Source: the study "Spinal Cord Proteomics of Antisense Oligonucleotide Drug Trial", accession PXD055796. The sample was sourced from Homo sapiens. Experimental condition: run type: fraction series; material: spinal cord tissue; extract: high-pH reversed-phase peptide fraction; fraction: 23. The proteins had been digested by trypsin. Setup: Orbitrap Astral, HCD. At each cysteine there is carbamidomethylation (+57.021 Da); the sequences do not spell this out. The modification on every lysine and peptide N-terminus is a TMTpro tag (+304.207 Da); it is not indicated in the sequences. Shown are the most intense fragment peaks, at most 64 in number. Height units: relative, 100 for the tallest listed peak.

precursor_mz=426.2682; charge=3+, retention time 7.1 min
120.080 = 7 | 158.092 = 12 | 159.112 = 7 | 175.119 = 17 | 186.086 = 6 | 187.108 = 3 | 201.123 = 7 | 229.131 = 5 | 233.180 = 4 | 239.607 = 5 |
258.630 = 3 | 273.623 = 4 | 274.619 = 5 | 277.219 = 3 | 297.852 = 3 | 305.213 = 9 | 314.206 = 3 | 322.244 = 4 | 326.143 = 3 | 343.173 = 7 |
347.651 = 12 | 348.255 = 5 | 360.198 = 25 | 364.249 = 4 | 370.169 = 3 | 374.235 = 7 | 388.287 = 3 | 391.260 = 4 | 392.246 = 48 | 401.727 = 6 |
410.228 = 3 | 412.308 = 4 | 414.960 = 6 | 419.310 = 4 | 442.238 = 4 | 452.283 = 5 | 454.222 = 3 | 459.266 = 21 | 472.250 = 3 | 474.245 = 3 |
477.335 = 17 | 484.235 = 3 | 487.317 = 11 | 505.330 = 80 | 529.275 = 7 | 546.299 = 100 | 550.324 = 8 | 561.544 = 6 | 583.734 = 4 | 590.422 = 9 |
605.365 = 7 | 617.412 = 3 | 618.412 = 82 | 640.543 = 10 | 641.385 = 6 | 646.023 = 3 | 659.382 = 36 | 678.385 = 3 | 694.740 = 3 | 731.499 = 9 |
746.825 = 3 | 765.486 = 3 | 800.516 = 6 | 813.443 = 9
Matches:
  SLLLSVNAR, probability 99%
Precursor mass error: -0.6 ppm | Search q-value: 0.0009 | Species: Homo sapiens | Stretches of unproven order: N7-A8
Peak annotations:
120.080 = 7 none | 158.092 = 12 y1-NH3 | 159.112 = 7 int SV-CO | 175.119 = 17 y1 | 186.086 = 6 int NA | 187.108 = 3 int SV | 201.123 = 7 int LS | 229.131 = 5 y2-NH3 | 233.180 = 4 none | 239.607 = 5 none |
258.630 = 3 none | 273.623 = 4 none | 274.619 = 5 none | 277.219 = 3 none | 297.852 = 3 none | 305.213 = 9 intact tag | 314.206 = 3 int LLS | 322.244 = 4 none | 326.143 = 3 none | 343.173 = 7 y3-NH3 |
347.651 = 12 none | 348.255 = 5 none | 360.198 = 25 y3 | 364.249 = 4 a1 | 370.169 = 3 none | 374.235 = 7 none | 388.287 = 3 none | 391.260 = 4 none | 392.246 = 48 b1 | 401.727 = 6 none |
410.228 = 3 none | 412.308 = 4 none | 414.960 = 6 none | 419.310 = 4 none | 442.238 = 4 y4-NH3 | 452.283 = 5 none | 454.222 = 3 none | 459.266 = 21 y4 | 472.250 = 3 none | 474.245 = 3 none |
477.335 = 17 a2 | 484.235 = 3 none | 487.317 = 11 b2-H2O | 505.330 = 80 b2 | 529.275 = 7 y5-NH3 | 546.299 = 100 y5 | 550.324 = 8 none | 561.544 = 6 none | 583.734 = 4 none | 590.422 = 9 a3 |
605.365 = 7 none | 617.412 = 3 none | 618.412 = 82 b3 | 640.543 = 10 none | 641.385 = 6 none | 646.023 = 3 none | 659.382 = 36 y6 | 678.385 = 3 none | 694.740 = 3 none | 731.499 = 9 b4 |
746.825 = 3 none | 765.486 = 3 none | 800.516 = 6 b5-H2O | 813.443 = 9 none